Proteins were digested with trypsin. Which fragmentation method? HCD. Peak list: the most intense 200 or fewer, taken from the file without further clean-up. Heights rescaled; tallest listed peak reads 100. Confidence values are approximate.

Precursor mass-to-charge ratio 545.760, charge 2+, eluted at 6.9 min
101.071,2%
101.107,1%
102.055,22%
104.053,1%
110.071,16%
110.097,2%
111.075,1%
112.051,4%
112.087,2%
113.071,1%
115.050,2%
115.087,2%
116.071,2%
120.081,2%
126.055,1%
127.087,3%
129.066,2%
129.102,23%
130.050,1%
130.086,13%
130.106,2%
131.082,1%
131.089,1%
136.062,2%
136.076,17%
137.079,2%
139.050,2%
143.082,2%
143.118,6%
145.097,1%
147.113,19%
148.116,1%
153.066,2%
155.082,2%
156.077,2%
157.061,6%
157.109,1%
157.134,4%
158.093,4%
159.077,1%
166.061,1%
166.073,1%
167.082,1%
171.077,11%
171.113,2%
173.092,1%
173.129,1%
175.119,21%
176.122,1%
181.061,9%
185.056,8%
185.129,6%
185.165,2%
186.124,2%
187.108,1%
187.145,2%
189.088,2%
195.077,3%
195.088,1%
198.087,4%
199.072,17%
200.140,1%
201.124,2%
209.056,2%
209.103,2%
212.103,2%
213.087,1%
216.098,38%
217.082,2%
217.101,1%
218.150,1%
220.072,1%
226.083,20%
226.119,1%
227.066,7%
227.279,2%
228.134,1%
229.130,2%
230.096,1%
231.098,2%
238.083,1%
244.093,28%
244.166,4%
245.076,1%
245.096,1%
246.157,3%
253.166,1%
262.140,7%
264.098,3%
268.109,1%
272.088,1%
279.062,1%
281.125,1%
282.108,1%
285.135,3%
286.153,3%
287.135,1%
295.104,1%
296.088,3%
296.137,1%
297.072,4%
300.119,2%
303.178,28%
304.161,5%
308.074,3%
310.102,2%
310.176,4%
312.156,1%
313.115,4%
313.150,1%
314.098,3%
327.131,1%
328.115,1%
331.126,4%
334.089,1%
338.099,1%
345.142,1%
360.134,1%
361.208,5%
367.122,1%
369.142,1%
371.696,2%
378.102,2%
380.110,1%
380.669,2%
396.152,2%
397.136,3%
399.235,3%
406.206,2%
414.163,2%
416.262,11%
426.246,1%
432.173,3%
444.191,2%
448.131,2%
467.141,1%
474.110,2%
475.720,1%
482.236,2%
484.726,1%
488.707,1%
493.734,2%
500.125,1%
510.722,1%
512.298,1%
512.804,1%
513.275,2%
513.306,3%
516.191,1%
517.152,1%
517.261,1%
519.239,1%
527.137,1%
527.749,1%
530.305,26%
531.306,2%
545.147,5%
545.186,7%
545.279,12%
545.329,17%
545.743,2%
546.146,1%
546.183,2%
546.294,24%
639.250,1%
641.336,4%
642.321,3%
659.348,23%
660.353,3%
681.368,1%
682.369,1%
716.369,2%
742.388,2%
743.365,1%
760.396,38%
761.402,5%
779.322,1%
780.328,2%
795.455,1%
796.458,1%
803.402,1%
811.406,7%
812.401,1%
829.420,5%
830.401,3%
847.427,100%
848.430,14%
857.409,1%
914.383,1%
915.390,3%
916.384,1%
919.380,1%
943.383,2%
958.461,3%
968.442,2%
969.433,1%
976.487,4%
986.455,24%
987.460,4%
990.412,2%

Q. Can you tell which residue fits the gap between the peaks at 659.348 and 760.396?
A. A gap of 101.048 fits threonine (T), residue mass 101.048.

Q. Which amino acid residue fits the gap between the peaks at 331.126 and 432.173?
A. Peak-to-peak difference 101.047; matches threonine (T), residue mass 101.048.

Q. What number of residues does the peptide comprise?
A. It has 10 residues.

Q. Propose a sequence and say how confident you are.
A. NESTENIGAR
Match probability: 99%

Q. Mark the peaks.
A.
175.119	y1
246.157	y2
303.178	y3
416.262	y4
530.305	y5
659.348	y6
760.396	y7
847.427	y8
244.093	b2
331.126	b3
432.173	b4
157.109	y1-H2O
158.093	y1-NH3
229.130	y2-NH3
286.153	y3-NH3
399.235	y4-NH3
513.275	y5-NH3
641.336	y6-H2O
642.321	y6-NH3
742.388	y7-H2O
743.365	y7-NH3
371.696	y7-H2O²⁺
829.420	y8-H2O
830.401	y8-NH3
958.461	y9-H2O
226.083	b2-H2O
227.066	b2-NH3
313.115	b3-H2O
314.098	b3-NH3
414.163	b4-H2O
216.098	a2
101.071	internal GA-CO
129.066	internal GA
143.118	internal IG-CO
171.077	internal ST-H2O
171.113	internal IG
189.088	internal ST
199.072	internal ES-H2O
200.140	internal NI-CO
213.087	internal TE-H2O
217.082	internal ES
228.134	internal NI
231.098	internal TE
327.131	internal TEN-H2O
345.142	internal TEN
102.055	imm(E)
112.087	imm(R-NH3)
176.122	y1+i
217.101	a2+i
245.096	b2+i
531.306	y5+i
660.353	y6+i
761.402	y7+i
848.430	y8+i